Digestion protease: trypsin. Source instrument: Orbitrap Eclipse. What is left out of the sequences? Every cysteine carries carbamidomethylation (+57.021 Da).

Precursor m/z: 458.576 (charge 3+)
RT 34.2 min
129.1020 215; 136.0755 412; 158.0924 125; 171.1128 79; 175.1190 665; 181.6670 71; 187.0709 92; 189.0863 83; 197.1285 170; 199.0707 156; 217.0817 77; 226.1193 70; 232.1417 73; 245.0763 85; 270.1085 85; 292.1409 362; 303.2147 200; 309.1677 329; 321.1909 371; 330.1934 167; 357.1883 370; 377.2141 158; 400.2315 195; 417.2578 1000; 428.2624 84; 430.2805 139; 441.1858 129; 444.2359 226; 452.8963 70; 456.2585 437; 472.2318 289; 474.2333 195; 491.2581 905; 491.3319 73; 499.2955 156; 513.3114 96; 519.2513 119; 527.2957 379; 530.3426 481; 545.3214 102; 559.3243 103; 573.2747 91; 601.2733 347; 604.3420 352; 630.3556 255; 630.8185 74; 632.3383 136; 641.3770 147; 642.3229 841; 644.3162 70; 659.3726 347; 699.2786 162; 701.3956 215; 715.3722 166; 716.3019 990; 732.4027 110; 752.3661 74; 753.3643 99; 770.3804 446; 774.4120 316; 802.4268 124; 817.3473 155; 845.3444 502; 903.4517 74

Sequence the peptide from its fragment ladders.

The precursor is at m/z 458.576, its charge is 3+, and its neutral mass is 1372.706 Da.

y series, C-terminal end first, starting from the mass of water plus a proton (19.018):
y1 175.1190: +156.1012 = R
y3 377.2141: +202.0951 = maybe A + M, or T + T; order not shown
y4 491.2581: +114.0440 = N
y5 604.3420: +113.0839 = L/I
y6 732.4027: +128.0607 = Q
Step from the last y ion to MH+: 641.31 = an unresolved gap

b series (read from the N-terminus; start 1.007, a proton):
b? 357.1883: +356.1810 = an unresolved gap
b? 456.2585: +99.0702 = V
b? 527.2957: +71.0372 = A
b? 642.3229: +115.0272 = D
b? 770.3804: +128.0575 = Q

Sequence with mass gaps: <356.1810>VADQLN<202.0951>R. Leu and Ile weigh the same, so both are written L.

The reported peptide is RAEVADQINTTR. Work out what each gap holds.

The gap of 356.1810 is RAE, calculated 356.181.
The gap of 202.0951 is TT, calculated 202.095.
Total: 1372.706 Da calculated, 1372.706 Da from the precursor.

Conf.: 99%
Peak assignments: y4 = 491.2581, b6 = 642.3229, y1 = 175.1190, b7 = 770.3804, b4 = 456.2585, b5 = 527.2957, b3 = 357.1883, y5 = 604.3420, y4-NH3 = 474.2333, y6-NH3 = 715.3722, y3 = 377.2141, y1-NH3 = 158.0924, y6 = 732.4027, a4 = 428.2624, b7-H2O = 752.3661, precursor-NH3^3+ = 452.8963